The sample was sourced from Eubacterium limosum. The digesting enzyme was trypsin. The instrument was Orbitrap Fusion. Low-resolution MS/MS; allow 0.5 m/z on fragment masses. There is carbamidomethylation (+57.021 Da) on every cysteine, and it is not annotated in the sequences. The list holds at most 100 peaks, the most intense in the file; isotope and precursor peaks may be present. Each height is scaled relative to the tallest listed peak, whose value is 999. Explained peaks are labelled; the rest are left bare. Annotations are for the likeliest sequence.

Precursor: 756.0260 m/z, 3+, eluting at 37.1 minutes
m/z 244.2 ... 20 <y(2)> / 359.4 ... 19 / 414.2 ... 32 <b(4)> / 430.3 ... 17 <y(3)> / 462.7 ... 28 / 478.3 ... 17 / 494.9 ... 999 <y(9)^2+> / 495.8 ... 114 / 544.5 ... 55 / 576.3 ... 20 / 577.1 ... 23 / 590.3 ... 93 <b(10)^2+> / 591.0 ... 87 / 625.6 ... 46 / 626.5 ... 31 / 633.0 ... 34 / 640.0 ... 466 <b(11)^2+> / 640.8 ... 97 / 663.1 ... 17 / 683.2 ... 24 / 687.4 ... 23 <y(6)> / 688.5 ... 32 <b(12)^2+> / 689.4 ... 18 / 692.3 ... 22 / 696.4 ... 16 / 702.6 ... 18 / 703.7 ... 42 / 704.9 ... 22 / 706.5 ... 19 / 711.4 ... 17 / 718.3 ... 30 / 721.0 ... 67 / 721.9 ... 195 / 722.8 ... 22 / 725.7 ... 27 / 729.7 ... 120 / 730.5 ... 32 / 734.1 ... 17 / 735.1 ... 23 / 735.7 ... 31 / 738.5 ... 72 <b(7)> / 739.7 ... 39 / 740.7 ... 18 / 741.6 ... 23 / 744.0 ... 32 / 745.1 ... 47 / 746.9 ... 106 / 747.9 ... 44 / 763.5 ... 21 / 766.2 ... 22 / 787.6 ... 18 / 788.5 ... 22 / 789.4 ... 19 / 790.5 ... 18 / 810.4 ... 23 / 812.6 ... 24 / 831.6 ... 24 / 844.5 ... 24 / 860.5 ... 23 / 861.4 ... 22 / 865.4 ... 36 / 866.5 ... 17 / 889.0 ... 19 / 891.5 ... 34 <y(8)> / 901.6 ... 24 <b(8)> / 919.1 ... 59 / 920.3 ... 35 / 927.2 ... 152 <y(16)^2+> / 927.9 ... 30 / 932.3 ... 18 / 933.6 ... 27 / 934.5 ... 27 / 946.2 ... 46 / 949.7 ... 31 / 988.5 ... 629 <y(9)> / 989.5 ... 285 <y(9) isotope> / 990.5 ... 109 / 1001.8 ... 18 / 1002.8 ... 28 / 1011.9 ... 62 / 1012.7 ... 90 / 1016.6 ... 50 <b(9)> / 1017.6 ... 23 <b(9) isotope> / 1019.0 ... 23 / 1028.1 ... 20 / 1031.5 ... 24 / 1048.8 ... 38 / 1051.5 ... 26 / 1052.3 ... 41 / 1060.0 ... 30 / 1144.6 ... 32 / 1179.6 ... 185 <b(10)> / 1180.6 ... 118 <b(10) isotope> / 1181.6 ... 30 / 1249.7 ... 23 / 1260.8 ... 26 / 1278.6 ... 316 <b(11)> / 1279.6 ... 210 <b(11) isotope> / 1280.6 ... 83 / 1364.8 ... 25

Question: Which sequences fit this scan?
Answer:
1) AVGWPNIYDYVPGM(ox)GEAWPK: 99%

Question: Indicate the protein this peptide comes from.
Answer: Vitamin B12 dependent methionine synthase, activation domain (B2M23_10420, A0AAC9QUI6), residues 135 to 154.